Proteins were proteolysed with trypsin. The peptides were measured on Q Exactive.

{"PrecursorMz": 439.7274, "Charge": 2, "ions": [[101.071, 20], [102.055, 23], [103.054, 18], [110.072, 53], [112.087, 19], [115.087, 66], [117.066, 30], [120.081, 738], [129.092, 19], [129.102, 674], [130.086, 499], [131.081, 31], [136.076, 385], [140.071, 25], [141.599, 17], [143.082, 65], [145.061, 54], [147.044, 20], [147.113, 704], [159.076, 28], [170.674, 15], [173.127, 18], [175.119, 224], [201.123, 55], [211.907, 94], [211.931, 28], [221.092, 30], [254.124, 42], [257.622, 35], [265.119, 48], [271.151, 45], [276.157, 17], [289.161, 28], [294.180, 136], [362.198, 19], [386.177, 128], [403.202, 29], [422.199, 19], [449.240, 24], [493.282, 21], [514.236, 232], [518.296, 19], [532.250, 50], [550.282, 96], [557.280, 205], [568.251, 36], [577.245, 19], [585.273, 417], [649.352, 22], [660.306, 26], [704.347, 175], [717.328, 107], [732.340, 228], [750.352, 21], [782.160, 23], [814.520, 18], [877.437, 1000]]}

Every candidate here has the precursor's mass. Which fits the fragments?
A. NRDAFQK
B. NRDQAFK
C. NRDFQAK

Candidate B.

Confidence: high, 99%
Ion assignments:
101.071 → imm(Q)
112.087 → imm(R-NH3)
120.081 → imm(F)
129.102 → y1-H2O
130.086 → y1-NH3
147.113 → y1
254.124 → b2-NH3
257.622 → b4^2+
271.151 → b2
294.180 → y2
386.177 → b3
514.236 → b4
557.280 → a5
568.251 → b5-NH3
585.273 → b5
704.347 → a6
732.340 → b6